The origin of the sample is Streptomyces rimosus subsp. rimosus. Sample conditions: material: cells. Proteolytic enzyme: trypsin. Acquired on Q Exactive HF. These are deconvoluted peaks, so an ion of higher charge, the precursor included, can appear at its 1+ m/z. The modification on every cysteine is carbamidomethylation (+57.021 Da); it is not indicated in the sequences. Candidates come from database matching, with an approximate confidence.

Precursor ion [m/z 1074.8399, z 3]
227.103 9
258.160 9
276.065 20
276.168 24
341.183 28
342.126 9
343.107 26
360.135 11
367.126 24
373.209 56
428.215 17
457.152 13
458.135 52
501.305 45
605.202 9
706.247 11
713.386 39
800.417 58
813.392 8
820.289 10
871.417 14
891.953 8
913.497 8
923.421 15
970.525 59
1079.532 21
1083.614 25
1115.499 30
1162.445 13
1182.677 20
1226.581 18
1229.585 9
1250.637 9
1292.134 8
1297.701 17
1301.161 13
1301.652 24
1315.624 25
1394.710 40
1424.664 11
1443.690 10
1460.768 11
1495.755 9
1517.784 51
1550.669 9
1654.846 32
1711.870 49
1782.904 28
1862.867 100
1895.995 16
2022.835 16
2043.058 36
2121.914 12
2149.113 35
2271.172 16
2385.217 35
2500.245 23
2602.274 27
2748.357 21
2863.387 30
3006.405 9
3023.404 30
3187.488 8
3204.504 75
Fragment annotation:
373.209	y3 +PEK
501.305	y4 +K
713.386	y6 +PD
800.417	y7 +S
913.497	y8 +I
970.525	y9 +G
1083.614	y10 +I
1182.677	y11 +V
1297.701	y12 +D
1460.768	y13 +Y
1517.784	y14 +G
1654.846	y15 +H
1711.870	y16 +G
1782.904	y17 +A
891.953	y17++
1895.995	y18 +L
2043.058	y19 +F
2271.172	y21 +LD
2385.217	y22 +N
2500.245	y23 +D
2748.357	y25 +FT
2863.387	y26 +D
3023.404	y27 +C
360.135	b3 +QAC
1292.134	y24-H2O++
3006.405	y27-NH3
342.126	b3-H2O
343.107	b3-NH3
457.152	b4-H2O
458.135	b4-NH3
605.202	b5-NH3
706.247	b6-NH3
820.289	b7-H2O
1162.445	b10-H2O
1550.669	b14-H2O
2022.835	b18-H2O
2121.914	b19-H2O
227.103	int PE
276.065	int CD
341.183	int PDK
428.215	int SPDK
First choice: QACDFTDNLDFLAGHGYDVIGISPDKPEK [99%]
Mods: only the fixed ones; Molecular formula: C142H212N36O48S; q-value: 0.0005; Protein match: thioredoxin-dependent peroxiredoxin (bcp2, A0ABY3Z5G8); Protein positions: 50-78; Precursor neutral mass: 3221.498 Da